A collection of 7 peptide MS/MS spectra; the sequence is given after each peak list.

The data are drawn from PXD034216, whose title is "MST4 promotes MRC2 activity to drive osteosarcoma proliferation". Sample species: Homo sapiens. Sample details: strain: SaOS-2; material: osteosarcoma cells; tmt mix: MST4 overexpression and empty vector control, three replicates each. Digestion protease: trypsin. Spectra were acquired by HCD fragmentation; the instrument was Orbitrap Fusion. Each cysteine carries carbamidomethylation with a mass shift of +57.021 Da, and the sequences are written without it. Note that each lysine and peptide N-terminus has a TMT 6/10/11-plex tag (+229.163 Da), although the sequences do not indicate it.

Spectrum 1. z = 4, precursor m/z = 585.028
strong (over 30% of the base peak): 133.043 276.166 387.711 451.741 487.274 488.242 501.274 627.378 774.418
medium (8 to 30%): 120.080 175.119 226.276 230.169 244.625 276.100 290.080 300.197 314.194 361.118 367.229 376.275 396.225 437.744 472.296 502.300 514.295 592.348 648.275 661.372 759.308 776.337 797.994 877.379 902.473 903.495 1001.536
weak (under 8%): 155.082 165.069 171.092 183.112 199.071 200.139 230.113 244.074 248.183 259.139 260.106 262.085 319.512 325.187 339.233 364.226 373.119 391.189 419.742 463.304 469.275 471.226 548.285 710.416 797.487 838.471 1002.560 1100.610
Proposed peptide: HFIM(ox)QVVCEATQCPDTR [high]
Matched peaks:
* 175.119 = y1 +R
* 276.166 = y2 +T
* 391.189 = y3 +D
* 488.242 = y4 +P
* 244.625 = y4²⁺
* 648.275 = y5 +C
* 776.337 = y6 +Q
* 877.379 = y7 +T
* 367.229 = b1 +H
* 514.295 = b2 +F
* 627.378 = b3 +I
* 314.194 = b3²⁺
* 774.418 = b4 +M(ox)
* 387.711 = b4²⁺
* 902.473 = b5 +Q
* 451.741 = b5²⁺
* 1001.536 = b6 +V
* 501.274 = b6²⁺
* 1100.610 = b7 +V
* 259.139 = y2-NH3
* 471.226 = y4-NH3
* 759.308 = y6-NH3
* 710.416 = b4-CH4SO
* 838.471 = b5-CH4SO
* 339.233 = a1
* 230.113 = internal TQ
* 260.106 = internal VC
* 262.085 = internal CE-CO
* 276.100 = internal M(ox)Q
* 290.080 = internal CE
* 361.118 = internal CEA
* 373.119 = internal CPD
* 120.080 = imm(F)
* 133.043 = imm(C(cam))
* 230.169 = tag ion

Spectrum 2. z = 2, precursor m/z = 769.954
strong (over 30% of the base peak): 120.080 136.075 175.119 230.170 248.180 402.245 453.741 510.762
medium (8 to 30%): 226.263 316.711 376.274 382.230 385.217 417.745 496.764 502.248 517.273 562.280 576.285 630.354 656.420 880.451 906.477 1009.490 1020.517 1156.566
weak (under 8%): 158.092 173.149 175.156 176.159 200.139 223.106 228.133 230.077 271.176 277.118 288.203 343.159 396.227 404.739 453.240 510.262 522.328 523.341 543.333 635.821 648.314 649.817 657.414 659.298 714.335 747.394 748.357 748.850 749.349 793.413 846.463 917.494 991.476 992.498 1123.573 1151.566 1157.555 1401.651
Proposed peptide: DTAMVVAVFK [fairly high]
Matched peaks:
* 376.274 = y1 +K
* 523.341 = y2 +F
* 517.273 = b3 +DTA
* 648.314 = b4 +M
* 747.394 = b5 +V
* 846.463 = b6 +V
* 917.494 = b7 +A
* 120.080 = imm(F)
* 230.170 = tag ion

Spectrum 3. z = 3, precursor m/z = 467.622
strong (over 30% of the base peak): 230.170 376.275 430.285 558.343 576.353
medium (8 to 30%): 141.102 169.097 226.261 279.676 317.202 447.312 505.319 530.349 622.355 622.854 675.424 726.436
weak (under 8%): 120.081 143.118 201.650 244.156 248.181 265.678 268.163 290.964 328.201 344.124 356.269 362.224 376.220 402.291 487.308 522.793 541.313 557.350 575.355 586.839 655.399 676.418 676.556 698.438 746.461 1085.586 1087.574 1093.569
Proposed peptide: SLQPAVAEK [high]
Matched peaks:
* 376.275 = y1 +K
* 505.319 = y2 +E
* 576.353 = y3 +A
* 675.424 = y4 +V
* 746.461 = y5 +A
* 362.224 = y8³⁺ +LQP
* 317.202 = b1 +S
* 430.285 = b2 +L
* 558.343 = b3 +Q
* 655.399 = b4 +P
* 726.436 = b5 +A
* 487.308 = y2-H2O
* 244.156 = y2-H2O²⁺
* 279.676 = y3-H2O²⁺
* 541.313 = b3-NH3
* 402.291 = a2
* 530.349 = a3
* 698.438 = a5
* 141.102 = internal PA-CO
* 169.097 = internal PA
* 268.163 = internal PAV
* 230.170 = tag ion

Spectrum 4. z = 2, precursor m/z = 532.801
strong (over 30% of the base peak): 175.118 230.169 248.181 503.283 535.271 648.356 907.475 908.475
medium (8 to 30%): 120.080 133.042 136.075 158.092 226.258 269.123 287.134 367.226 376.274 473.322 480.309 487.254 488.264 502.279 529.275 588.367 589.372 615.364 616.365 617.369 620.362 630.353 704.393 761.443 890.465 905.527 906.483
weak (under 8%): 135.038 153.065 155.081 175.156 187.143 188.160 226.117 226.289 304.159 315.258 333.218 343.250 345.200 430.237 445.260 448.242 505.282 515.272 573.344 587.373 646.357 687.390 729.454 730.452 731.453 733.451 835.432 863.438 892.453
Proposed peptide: MSSLLER [high]
Matched peaks:
* 175.118 = y1 +R
* 304.159 = y2 +E
* 704.393 = y6
* 448.242 = b2 +MS
* 535.271 = b3 +S
* 648.356 = b4 +L
* 761.443 = b5 +L
* 158.092 = y1-NH3
* 287.134 = y2-NH3
* 630.353 = b4-H2O
* 333.218 = a1
* 620.362 = a4
* 733.451 = a5
* 230.169 = tag ion

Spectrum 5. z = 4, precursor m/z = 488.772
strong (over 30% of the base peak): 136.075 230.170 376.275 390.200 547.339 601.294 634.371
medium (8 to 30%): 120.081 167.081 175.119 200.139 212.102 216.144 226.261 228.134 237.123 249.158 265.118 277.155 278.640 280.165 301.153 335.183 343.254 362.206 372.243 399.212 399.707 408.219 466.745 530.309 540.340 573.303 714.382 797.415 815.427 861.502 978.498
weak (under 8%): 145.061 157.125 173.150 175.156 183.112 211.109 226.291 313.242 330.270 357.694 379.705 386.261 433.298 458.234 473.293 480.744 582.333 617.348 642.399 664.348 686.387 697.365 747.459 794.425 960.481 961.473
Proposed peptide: CPNLTYLNLSGNK [high]
Matched peaks:
* 376.275 = y1 +K
* 547.339 = y3 +GN
* 634.371 = y4 +S
* 747.459 = y5 +L
* 861.502 = y6 +N
* 390.200 = b1 +C
* 601.294 = b3 +PN
* 714.382 = b4 +L
* 815.427 = b5 +T
* 978.498 = b6 +Y
* 473.293 = y2-NH3
* 530.309 = y3-NH3
* 617.348 = y4-NH3
* 797.415 = b5-H2O
* 960.481 = b6-H2O
* 961.473 = b6-NH3
* 362.206 = a1
* 573.303 = a3
* 686.387 = a4
* 145.061 = internal SG
* 200.139 = internal NL-CO
* 212.102 = internal PN
* 228.134 = internal NL
* 237.123 = internal TY-CO
* 249.158 = internal YL-CO
* 265.118 = internal TY
* 277.155 = internal YL
* 136.075 = imm(Y)
* 230.170 = tag ion

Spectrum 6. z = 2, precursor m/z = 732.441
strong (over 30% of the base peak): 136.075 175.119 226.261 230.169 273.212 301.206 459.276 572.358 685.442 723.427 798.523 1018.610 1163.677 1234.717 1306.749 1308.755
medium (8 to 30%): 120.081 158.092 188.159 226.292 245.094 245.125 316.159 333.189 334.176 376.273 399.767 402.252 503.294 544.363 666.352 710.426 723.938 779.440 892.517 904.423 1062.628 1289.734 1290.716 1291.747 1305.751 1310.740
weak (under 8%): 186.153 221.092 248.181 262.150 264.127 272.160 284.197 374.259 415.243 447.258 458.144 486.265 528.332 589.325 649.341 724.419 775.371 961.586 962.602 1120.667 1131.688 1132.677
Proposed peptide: ATGILLYGLASR [high]
Matched peaks:
* 175.119 = y1 +R
* 262.150 = y2 +S
* 333.189 = y3 +A
* 503.294 = y5 +GL
* 666.352 = y6 +Y
* 779.440 = y7 +L
* 892.517 = y8 +L
* 1062.628 = y10 +GI
* 1163.677 = y11 +T
* 301.206 = b1 +A
* 402.252 = b2 +T
* 459.276 = b3 +G
* 572.358 = b4 +I
* 685.442 = b5 +L
* 798.523 = b6 +L
* 961.586 = b7 +Y
* 1018.610 = b8 +G
* 1131.688 = b9 +L
* 158.092 = y1-NH3
* 245.125 = y2-NH3
* 316.159 = y3-NH3
* 486.265 = y5-NH3
* 273.212 = a1
* 374.259 = a2
* 544.363 = a4
* 723.427 = precursor-H2O²⁺
* 723.938 = precursor-NH3²⁺
* 221.092 = internal YG
* 272.160 = internal TGI
* 284.197 = internal GIL
* 334.176 = internal LYG
* 447.258 = internal LLYG
* 136.075 = imm(Y)
* 230.169 = tag ion

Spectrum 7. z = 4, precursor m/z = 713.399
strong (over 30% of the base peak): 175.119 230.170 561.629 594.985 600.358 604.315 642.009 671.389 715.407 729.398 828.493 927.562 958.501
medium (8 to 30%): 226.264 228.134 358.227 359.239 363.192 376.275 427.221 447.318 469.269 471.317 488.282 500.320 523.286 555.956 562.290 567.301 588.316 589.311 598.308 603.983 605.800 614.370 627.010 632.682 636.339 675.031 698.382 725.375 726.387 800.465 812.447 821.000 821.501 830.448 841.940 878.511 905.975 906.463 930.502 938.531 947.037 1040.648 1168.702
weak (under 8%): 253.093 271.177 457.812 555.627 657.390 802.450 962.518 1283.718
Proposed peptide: QLEETQHDKDQLVLNIEALR [high]
Matched peaks:
* 175.119 = y1 +R
* 359.239 = y3 +AL
* 488.282 = y4 +E
* 715.407 = y6 +NI
* 828.493 = y7 +L
* 927.562 = y8 +V
* 1040.648 = y9 +L
* 1168.702 = y10 +Q
* 1283.718 = y11 +D
* 821.000 = y12²⁺ +K
* 878.511 = y13²⁺ +D
* 947.037 = y14²⁺ +H
* 358.227 = b1 +Q
* 471.317 = b2 +L
* 600.358 = b3 +E
* 729.398 = b4 +E
* 830.448 = b5 +T
* 958.501 = b6 +Q
* 605.800 = b8²⁺ +HD
* 523.286 = b9³⁺ +K
* 841.940 = b10²⁺ +D
* 561.629 = b10³⁺
* 905.975 = b11²⁺ +Q
* 604.315 = b11³⁺
* 962.518 = b12²⁺ +L
* 642.009 = b12³⁺
* 675.031 = b13³⁺ +V
* 271.177 = y2-NH3
* 698.382 = y6-NH3
* 938.531 = y14-NH3²⁺
* 802.450 = a5
* 930.502 = a6
* 228.134 = internal LN
* 253.093 = internal HD
* 588.316 = internal DKD
* 725.375 = internal HDKD
* 230.170 = tag ion
* 821.501 = y12²⁺+i